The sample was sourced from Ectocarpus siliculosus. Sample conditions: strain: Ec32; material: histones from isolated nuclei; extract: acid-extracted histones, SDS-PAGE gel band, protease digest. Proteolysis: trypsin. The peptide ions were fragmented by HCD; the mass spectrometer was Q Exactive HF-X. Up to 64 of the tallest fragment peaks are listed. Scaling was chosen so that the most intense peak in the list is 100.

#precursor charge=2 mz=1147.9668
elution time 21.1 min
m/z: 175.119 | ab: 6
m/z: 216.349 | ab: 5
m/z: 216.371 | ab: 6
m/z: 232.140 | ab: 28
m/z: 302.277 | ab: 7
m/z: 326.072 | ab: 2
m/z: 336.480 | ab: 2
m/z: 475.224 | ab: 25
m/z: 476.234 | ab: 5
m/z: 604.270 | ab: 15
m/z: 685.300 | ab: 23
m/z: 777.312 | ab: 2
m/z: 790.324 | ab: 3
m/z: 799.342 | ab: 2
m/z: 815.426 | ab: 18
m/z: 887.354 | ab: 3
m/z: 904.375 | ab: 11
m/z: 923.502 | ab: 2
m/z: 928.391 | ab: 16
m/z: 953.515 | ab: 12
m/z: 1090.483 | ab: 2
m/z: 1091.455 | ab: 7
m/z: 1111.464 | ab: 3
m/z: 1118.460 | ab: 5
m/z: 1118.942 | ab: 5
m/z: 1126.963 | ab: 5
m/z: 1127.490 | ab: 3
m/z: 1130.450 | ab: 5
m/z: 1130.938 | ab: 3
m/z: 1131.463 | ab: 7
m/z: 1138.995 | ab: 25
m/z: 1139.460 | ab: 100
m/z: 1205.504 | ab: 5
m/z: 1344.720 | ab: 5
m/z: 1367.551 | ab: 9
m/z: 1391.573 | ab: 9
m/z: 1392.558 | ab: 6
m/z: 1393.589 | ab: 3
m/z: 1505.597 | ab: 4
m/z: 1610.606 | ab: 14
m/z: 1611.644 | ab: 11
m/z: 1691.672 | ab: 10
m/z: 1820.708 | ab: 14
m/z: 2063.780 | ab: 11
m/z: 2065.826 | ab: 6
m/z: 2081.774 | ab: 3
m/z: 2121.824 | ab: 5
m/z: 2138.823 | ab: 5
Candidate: RGGGGGGGEGGEYGGGENGEEGGEGR, 0.99
Modified residues: none; Chemical formula: C87H131N33O41; Calculated monoisotopic mass: 2293.9180 Da; Share of listed intensity explained: 71%; Cleavages seen: 14 of 25; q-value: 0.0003; Protein: Polyadenylate binding protein (Esi_0023_0153, D8LJ02); Position in protein: 197-222; Organism: Ectocarpus siliculosus; Precursor neutral mass: 2293.919 Da; Residues the ladder does not order: G3-E9, G16-E17, G19-E20, G22-E24
Peak annotations: 175.12 y1; 232.14 y2; 475.22 y5; 604.27 y6; 790.32 y8; 904.38 y9; 1367.55 y14; 777.31 y16(2+); 1610.61 y17; 2081.77 y24; 2138.82 y25; 685.30 b9; 799.34 b11; 928.39 b12; 1091.46 b13; 1205.50 b15; 1391.57 b17; 1505.60 b18; 1691.67 b20; 1820.71 b21; 2063.78 b24; 887.35 y9-NH3; 2121.82 y25-NH3; 1130.45 b14-H2O; 1131.46 b14-NH3; 1139.46 prec-NH3(2+)